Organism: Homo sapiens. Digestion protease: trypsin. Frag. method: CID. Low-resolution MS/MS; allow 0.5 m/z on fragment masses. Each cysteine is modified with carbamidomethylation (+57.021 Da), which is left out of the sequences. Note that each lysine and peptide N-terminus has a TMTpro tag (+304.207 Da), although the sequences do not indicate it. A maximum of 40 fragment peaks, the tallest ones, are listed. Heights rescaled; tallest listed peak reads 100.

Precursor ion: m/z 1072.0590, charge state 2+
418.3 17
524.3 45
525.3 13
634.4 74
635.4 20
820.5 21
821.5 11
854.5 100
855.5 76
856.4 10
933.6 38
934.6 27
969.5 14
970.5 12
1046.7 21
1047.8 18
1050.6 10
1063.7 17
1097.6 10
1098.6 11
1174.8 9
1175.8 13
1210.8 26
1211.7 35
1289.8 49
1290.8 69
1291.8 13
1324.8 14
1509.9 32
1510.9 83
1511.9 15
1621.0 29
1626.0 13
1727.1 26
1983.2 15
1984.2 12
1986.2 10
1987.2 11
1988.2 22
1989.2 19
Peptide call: LTDWILQDGSADTFTR (99%)
Formula: C89[13C]7H148N22[15N]2O31; Calculated monoisotopic mass: 2142.0918 Da; Mass error: +5.4 ppm; Bond coverage: 8 of 15; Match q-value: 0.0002; From protein: Antigen peptide transporter 1 (TAP1, Q03518); Organism: Homo sapiens; Stretches of unproven order: T2-D3, G9-D12, T13-R16
Identified fragments: b1+ 418.3; y4+ 524.3; y4+ M+1 525.3; b3+ 634.4; b3+ M+1 635.4; b4+ 820.5; b4+ M+1 821.5; y8+ 854.5; b5+ 933.6; b5+ M+1 934.6; y9+ 969.5; b6+ 1046.7; y10+ 1097.6; b7+ 1174.8; y11+ 1210.8; b8+ 1289.8; y13+ 1509.9